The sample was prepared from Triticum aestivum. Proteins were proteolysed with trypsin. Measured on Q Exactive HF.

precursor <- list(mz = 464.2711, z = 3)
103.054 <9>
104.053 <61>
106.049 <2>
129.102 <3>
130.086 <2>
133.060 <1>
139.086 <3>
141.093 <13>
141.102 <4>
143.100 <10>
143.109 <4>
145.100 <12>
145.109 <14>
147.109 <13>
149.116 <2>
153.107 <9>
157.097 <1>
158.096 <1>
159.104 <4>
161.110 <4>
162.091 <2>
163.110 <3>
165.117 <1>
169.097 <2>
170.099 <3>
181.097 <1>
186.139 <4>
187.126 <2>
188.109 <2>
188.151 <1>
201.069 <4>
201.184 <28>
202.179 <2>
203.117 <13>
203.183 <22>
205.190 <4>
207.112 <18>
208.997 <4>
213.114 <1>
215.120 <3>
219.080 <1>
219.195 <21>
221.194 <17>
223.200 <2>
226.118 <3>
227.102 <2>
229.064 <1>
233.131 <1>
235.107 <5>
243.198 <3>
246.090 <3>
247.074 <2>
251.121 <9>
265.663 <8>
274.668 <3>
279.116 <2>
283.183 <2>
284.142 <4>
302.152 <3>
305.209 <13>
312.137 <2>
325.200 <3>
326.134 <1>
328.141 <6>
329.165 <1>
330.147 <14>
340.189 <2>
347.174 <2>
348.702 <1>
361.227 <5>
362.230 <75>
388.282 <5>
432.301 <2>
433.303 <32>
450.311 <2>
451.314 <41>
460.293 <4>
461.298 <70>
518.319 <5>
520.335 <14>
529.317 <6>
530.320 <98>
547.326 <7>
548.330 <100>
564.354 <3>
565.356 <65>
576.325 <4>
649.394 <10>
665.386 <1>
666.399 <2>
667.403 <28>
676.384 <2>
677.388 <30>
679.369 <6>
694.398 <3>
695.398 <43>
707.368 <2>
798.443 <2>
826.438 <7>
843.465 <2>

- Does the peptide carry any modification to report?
  Yes, list an iTRAQ 8-plex tag on the N-terminus and an iTRAQ 8-plex tag on K7.

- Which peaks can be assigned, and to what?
  548.33 b3, 530.32 b3-H2O, 362.23 b1, 461.30 b2, 565.36 y2, 104.05 immonium M, 695.40 b4, 451.31 y1, 433.30 a2, 677.39 b4-H2O, 667.40 a4, 207.11 SF-CO internal, 520.34 a3, 305.21 cleaved tag, 251.12 FM-CO internal, 826.44 b5, 679.37 y3-NH3, 235.11 SF internal, 246.09 MN internal, 274.67 y2-NH3²⁺, 279.12 FM internal, 798.44 a5, 283.18 y2²⁺, 340.19 y3-NH3²⁺, 843.47 y4, 348.70 y3²⁺

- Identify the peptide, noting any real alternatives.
    (+304.21)-GVSFMNK(+304.21): 99%

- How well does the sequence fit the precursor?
  theoretical_mz=464.2706; error=+1.1 ppm.

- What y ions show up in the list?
  y1, y2, y3 and y4.